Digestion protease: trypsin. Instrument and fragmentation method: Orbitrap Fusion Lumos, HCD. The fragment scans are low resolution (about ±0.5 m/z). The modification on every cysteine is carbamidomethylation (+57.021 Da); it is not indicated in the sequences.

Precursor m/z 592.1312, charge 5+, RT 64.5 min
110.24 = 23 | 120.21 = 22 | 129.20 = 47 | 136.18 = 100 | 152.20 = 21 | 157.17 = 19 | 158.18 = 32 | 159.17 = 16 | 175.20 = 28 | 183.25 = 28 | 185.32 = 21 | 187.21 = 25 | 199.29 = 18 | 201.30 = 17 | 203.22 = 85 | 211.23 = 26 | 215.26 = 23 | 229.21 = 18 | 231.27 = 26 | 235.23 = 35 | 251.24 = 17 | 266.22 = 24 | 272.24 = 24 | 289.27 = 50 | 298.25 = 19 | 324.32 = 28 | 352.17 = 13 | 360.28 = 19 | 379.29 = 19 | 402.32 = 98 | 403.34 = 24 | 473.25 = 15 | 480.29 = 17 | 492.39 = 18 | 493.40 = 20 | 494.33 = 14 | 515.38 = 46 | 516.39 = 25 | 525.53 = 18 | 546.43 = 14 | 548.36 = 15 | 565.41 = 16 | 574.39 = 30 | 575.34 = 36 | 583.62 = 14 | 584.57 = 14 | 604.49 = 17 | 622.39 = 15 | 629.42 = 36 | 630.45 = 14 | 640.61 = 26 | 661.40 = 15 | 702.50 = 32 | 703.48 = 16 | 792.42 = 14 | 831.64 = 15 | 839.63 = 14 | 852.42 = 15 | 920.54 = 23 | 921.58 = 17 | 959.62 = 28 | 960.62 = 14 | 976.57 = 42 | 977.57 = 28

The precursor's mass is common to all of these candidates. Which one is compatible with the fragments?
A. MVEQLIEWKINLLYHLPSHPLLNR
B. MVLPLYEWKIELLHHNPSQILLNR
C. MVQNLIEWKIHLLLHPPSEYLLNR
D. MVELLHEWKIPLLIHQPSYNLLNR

Option D.

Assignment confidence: 0.99
Ion assignments:
Imm-H 110.24
Imm-Y 136.18
y1-H2O 157.17
y1-NH3 158.18
Imm-W 159.17
y1 175.20
a2 203.22
b2 231.27
y2-NH3 272.24
y2 289.27
b3 360.28
y3 402.32
y3 13C 403.34
b4 473.25
y4 515.38
y5 629.42
y5 13C 630.45
b10++ or y16+++ 640.61
y17+++ 702.50
y6 792.42
y14++ 839.63
b7 852.42
y8 976.57
y8 13C 977.57